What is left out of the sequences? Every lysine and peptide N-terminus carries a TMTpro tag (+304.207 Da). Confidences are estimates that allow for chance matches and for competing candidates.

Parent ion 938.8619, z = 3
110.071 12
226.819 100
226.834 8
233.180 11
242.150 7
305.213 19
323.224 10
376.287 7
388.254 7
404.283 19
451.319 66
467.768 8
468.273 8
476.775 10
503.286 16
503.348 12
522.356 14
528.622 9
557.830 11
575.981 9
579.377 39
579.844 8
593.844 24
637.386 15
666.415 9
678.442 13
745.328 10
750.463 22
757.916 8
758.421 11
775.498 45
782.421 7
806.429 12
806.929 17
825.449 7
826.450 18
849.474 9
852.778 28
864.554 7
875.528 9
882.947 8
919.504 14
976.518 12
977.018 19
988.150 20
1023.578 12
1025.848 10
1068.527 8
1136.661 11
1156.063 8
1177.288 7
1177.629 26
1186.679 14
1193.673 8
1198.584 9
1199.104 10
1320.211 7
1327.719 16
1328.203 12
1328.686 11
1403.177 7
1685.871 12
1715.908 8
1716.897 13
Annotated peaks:
mz,ion
110.071,imm H
242.150,int ALG
305.213,tag ion
376.287,a(1)
404.283,b(1)
451.319,y(1)
503.348,b(2)
557.830,y(7)++
637.386,y(3)
666.415,b(3)
750.463,y(4)
919.504,b(15)++
976.518,b(16)++
977.018,b(16)++ M+1
1023.578,b(7)
1136.661,b(8)
1193.673,b(9)
Peptide: VVYAQSALGAYSSVHNIIADK
Confidence: very strong, 98%
Modified residues: only the fixed ones; Chemical formula: C115[13C]14H206N28[15N]4O37; Monoisotopic mass: 2813.5573 Da; Precursor error: +2.3 ppm; Observed mass: 2813.564 Da

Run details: Proteolysis: trypsin. Instrument = Orbitrap Fusion Lumos.